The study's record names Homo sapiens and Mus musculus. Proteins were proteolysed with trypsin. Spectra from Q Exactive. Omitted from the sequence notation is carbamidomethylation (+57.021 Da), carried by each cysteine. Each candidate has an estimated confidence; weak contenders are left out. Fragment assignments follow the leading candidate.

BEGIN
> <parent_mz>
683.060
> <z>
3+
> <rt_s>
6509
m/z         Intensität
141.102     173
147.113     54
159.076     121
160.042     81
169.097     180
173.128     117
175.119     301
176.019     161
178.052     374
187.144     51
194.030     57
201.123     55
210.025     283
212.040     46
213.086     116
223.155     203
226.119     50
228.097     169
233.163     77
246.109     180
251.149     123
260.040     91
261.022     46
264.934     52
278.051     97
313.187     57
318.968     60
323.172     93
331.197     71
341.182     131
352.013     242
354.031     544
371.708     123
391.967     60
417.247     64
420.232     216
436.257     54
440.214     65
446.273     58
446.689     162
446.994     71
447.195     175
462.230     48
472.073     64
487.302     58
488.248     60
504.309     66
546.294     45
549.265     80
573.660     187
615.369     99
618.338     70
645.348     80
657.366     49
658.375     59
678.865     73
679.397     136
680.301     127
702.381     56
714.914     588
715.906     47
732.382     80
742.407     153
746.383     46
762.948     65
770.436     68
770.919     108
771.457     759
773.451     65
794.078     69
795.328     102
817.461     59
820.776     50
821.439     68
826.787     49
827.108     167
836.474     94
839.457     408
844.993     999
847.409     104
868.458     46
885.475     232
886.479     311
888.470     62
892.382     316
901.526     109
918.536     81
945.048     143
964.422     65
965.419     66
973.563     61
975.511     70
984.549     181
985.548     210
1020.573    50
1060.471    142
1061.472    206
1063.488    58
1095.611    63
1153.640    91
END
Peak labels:
- b2, 159.076
- y1, 175.119
- b3-H2O, 228.097
- b3, 246.109
- int LAQ, 313.187
- b4-H2O, 341.182
- b5-H2O, 488.248
- y10++, 615.369
- y11++, 679.397
- y12++, 714.914
- y13-NH3++, 762.948
- y13++, 771.457
- y14-NH3++, 836.474
- y14++, 844.993
- y15++, 901.526
- y16++, 945.048
- y17++, 973.563
Candidate peptides:
* TGSIFLAQTQDRLISLKR: 0.99
Monoisotopic mass: 2046.1586 Da
Intensity explained: 30%
Backbone bonds with an ion: 9 of 17
From protein: Pyruvate dehydrogenase phosphatase regulatory subunit, mitochondrial (PDPR, Q8NCN5)
Position in protein: 125-142
Order taken from the database: T9-K17
Likely also present: KGFIGPGIDVPAPDMSTGER (3+, m/z 682.01): b4 446.273, y4 462.230, y5 549.265, y6 680.301, y7 795.328, y8 892.382, b10 984.549, y10 1060.471